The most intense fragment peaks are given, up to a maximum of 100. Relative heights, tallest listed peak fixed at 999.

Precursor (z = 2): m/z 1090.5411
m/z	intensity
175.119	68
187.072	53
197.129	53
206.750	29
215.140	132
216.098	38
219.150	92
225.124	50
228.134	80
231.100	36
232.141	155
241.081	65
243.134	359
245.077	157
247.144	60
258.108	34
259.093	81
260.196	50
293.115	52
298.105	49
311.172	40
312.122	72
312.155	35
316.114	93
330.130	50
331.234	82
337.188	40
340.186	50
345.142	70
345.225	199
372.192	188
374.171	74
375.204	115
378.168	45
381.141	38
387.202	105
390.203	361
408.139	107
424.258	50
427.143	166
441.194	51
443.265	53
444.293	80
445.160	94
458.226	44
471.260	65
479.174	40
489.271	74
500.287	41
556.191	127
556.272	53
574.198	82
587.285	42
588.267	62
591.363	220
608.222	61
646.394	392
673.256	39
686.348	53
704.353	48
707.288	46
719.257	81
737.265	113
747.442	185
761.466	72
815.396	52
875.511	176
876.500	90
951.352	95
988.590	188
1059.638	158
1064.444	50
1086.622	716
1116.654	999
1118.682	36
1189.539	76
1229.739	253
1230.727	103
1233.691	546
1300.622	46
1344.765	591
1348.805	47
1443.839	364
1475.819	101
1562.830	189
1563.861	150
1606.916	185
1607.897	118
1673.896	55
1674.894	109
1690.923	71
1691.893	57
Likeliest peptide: EEADEYVDIGALNGIFVLGR
Probability: 90%
Other contenders: n/a
Precursor error: -5.5 ppm
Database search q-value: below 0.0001
Protein match: ATP-citrate synthase (Acly, Q91V92)
Protein positions: 1036-1055
Species: Mus musculus
Observed mass: 2179.068 Da
Residues whose order the peaks leave open: G14-I15
Fragment ions: 1116.654 is y11; 1344.765 is y13; 1443.839 is y14; 1229.739 is y12; 591.363 is y5; 345.225 is y3; 988.590 is y9; 875.511 is y8; 427.143 is b4-H2O; 1059.638 is y10; 245.077 is DE internal; 232.141 is y2; 556.191 is b5-H2O; 737.265 is b6; 408.139 is DEY internal; 951.352 is b8; 445.160 is b4; 316.114 is EAD internal; 219.150 is FV-CO internal; 574.198 is b5; 259.093 is b2; 719.257 is b6-H2O; 228.134 is LN internal; 444.293 is y4; 312.122 is b3-H2O; 761.466 is y7; 175.119 is y1; 241.081 is b2-H2O; 247.144 is FV internal; 187.072 is AD internal; 293.115 is EY internal; 330.130 is b3; 1064.444 is b9; 298.105 is EAD-H2O internal; 378.168 is YVD internal; 231.100 is a2
Probable co-eluting peptide: ELFVQSEIFPLETPAFAIK (2+, m/z 1090.09): 243.134 is b2; 260.196 is y2; 331.234 is y3; 390.203 is b3; 489.271 is b4; 646.394 is y6; 747.442 is y7; 1086.622 is y10; 1233.691 is y11; 1475.819 is y13

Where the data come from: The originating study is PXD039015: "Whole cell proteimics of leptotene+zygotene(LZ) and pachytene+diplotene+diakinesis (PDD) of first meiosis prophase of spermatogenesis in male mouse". The sample derives from Mus musculus. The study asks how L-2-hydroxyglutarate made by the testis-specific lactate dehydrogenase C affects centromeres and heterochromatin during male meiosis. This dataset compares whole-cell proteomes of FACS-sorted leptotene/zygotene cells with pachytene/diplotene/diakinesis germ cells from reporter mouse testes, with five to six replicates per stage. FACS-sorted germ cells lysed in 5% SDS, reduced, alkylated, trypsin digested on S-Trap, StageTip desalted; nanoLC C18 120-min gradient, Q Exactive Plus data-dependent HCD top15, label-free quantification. Digestion: trypsin. Fragmentation: HCD; instrument: Q Exactive Plus.